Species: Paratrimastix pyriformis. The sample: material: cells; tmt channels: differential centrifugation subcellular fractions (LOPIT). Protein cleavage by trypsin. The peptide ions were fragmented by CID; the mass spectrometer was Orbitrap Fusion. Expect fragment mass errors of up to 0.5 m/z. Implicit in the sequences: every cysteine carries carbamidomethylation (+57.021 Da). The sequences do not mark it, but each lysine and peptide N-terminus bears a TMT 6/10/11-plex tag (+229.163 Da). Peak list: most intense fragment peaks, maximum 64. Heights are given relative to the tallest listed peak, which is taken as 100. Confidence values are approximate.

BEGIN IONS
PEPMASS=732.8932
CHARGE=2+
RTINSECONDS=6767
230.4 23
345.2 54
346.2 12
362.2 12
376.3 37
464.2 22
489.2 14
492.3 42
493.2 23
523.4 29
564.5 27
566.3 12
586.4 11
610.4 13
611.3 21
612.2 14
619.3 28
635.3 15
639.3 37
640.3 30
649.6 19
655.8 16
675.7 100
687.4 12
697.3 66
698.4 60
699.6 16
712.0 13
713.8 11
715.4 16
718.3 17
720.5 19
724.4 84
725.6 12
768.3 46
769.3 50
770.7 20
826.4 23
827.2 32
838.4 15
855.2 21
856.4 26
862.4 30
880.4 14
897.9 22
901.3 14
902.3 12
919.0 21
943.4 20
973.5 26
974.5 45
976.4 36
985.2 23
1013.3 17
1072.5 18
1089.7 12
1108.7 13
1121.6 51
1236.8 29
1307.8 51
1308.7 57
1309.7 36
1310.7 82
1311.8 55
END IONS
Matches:
- DFFESSFK (confident)
Modified residues: only the fixed ones | Formula: C64[13C]8H103N11[15N]2O19 | Theoretical neutral mass: 1463.7702 Da | Precursor mass error: +1.1 ppm | Matched intensity: 24% | Cleavages seen: 7 of 7 | Protein: Dynein heavy chain 2 (PAPYR_7518, A0ABQ8UCZ1) | Residues: 1293-1300 | Taxon: Paratrimastix pyriformis | Neutral mass: 1463.772 Da | Residues whose order the peaks leave open: none
Fragment assignments: b1 = 345.2; y1 = 376.3; a2 = 464.2; b2 = 492.3; y2 = 523.4; y3 = 610.4; a3 = 611.3; b3 = 639.3; y4 = 697.3; b4 = 768.3; y5 = 826.4; b5 = 855.2; y6 = 973.5; b7 = 1089.7